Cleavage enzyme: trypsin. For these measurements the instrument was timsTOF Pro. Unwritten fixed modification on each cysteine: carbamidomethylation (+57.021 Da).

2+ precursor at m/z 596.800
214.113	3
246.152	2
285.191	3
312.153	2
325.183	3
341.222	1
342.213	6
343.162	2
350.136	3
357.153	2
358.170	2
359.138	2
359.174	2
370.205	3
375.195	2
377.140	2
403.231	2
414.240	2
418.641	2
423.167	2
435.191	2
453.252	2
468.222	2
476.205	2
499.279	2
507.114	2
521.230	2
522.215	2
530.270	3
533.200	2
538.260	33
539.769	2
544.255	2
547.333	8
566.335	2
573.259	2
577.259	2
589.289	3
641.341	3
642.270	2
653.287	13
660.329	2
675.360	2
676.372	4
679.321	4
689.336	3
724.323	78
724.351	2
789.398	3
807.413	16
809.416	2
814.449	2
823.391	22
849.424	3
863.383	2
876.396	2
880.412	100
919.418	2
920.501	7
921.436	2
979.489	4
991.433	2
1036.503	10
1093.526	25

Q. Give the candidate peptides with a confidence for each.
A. VGGVGVADYAER
Certainty: secure, 99%

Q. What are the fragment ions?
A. a5 342.213, internal-GVAD 343.162, internal-ADY 350.136, y3-NH3 358.170, b5 370.205, y3 375.195, y4-NH3 521.230, y4 538.260, y5 653.287, y6 724.323, y7 823.391, y8-NH3 863.383, y8 880.412, y9 979.489, y10 1036.503, y11 1093.526
Probably co-isolated: TATIMEPFRK, charge 2, m/z 597.32; its peaks: y4 547.333, y5 676.372, y6 807.413, y7 920.501